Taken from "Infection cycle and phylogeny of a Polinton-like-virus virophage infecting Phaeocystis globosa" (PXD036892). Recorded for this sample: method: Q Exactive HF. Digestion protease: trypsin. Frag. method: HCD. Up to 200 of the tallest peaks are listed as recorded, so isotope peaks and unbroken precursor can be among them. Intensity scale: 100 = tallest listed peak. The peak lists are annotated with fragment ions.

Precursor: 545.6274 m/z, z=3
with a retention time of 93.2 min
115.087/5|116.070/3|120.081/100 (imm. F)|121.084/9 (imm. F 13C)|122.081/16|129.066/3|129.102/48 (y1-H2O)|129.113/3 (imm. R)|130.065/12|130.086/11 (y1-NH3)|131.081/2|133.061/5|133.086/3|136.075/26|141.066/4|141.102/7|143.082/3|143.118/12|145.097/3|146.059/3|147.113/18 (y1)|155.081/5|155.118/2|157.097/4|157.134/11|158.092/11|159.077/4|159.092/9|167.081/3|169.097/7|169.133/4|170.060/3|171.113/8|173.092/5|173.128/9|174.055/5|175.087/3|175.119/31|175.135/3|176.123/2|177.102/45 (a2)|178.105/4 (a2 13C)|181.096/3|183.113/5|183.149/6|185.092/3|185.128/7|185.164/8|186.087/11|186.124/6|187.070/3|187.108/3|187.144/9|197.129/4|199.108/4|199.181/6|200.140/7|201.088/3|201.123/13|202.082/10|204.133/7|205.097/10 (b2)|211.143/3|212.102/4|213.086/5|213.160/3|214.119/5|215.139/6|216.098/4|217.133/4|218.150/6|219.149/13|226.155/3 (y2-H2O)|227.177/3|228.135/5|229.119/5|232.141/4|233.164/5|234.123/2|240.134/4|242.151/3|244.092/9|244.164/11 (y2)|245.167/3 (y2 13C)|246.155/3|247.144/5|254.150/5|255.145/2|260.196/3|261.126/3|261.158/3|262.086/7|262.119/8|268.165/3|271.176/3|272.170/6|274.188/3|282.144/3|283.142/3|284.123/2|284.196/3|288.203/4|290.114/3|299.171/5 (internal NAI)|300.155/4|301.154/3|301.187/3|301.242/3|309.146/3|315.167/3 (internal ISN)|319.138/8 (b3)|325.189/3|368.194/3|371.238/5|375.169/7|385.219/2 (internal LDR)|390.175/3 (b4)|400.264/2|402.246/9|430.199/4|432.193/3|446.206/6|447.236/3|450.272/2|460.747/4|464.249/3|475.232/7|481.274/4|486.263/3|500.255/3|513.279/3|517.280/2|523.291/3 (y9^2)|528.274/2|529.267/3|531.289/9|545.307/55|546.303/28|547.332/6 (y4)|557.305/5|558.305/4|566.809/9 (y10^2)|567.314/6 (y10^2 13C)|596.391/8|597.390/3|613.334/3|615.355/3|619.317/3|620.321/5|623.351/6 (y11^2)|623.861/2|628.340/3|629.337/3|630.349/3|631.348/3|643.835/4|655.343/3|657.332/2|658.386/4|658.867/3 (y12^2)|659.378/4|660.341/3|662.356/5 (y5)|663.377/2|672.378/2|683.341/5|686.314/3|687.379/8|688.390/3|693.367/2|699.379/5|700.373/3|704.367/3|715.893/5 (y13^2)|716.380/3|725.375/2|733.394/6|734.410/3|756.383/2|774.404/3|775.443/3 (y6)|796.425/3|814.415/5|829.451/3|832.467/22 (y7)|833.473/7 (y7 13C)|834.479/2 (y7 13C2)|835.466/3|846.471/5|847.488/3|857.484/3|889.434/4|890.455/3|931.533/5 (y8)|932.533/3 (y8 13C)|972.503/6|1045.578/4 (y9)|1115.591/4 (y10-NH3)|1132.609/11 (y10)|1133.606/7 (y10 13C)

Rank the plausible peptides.
GFNAISNVGLDRFPK
Chance of being right: 99%

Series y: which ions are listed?
y1, y2, y4, y5, y6, y7, y8, y9, y10, y11, y12 and y13.

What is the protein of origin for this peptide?
Uncharacterized protein (PANT1444_LOCUS9811, A0A7S0EKA1, Phaeocystis antarctica), residues 86 to 100.

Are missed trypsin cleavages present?
missed=1; after R12.